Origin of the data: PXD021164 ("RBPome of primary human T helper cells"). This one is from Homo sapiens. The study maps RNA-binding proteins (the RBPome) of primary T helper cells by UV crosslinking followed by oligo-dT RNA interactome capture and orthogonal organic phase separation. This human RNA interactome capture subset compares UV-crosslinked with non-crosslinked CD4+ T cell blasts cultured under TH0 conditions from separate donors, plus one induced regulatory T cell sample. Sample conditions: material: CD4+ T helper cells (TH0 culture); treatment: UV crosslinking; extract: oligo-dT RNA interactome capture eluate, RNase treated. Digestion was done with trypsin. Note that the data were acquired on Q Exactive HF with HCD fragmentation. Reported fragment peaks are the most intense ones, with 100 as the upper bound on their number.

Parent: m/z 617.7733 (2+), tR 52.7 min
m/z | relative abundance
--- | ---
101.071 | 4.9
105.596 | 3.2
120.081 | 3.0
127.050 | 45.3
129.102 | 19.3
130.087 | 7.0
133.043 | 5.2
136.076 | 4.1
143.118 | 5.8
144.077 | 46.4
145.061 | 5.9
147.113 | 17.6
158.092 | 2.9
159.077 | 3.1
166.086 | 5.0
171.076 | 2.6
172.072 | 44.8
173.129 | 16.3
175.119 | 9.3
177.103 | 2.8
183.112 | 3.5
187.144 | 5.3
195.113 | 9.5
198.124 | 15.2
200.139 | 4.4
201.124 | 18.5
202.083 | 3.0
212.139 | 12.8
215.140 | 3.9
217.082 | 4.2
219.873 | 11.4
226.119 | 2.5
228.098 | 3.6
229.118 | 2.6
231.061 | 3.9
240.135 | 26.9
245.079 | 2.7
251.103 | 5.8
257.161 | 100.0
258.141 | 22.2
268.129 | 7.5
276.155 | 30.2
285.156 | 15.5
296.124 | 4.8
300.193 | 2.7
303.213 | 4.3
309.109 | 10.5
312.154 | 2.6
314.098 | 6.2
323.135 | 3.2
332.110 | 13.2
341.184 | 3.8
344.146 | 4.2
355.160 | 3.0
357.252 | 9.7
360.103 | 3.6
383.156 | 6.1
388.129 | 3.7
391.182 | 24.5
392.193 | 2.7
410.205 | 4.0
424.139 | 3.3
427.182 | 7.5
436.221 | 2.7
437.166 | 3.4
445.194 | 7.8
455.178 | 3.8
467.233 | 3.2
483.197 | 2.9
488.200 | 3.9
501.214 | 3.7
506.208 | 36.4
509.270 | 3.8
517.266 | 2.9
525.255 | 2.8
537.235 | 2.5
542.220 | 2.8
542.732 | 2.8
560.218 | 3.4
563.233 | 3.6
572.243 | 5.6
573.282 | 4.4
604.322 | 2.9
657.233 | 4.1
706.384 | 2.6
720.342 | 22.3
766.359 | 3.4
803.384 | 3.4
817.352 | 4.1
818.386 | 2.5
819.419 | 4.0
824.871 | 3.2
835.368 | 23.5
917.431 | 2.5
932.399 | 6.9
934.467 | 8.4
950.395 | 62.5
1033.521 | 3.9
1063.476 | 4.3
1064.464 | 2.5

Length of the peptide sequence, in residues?
The peptide has 10 residues.

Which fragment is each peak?
147.11 is y1 +K; 276.16 is y2 +E; 391.18 is y3 +D; 506.21 is y4 +D; 720.34 is y6 +TI; 835.37 is y7 +D; 950.40 is y8 +D; 1063.48 is y9 +L; 172.07 is b1 +[Carbamidomethyl]-N; 285.16 is b2 +L; 129.10 is y1-H2O; 130.09 is y1-NH3; 258.14 is y2-H2O; 488.20 is y4-H2O; 817.35 is y7-H2O; 268.13 is b2-NH3; 383.16 is b3-NH3; 144.08 is a1; 257.16 is a2; 187.14 is int(TI-CO); 201.12 is int(LD-CO); 215.14 is int(TI); 217.08 is int(DT); 229.12 is int(LD); 231.06 is int(DD); 245.08 is int(DE); 314.10 is int(DDT-H2O); 332.11 is int(DDT); 344.15 is int(LDD); 360.10 is int(DDE); 445.19 is int(LDDT)

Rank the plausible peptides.
[Carbamidomethyl]-NLDDTIDDEK (85%); or another sequence or form (15%)

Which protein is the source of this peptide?
Polyadenylate-binding protein 4-like (PABPC4L, P0CB38), residues 299 to 308 (other genes whose proteins hold it: 1).

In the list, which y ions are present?
y1, y2, y3, y4, y6, y7, y8 and y9.

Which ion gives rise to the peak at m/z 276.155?
The ion y2 accounts for m/z 276.155: the last 2 residues (EK), charge 1+.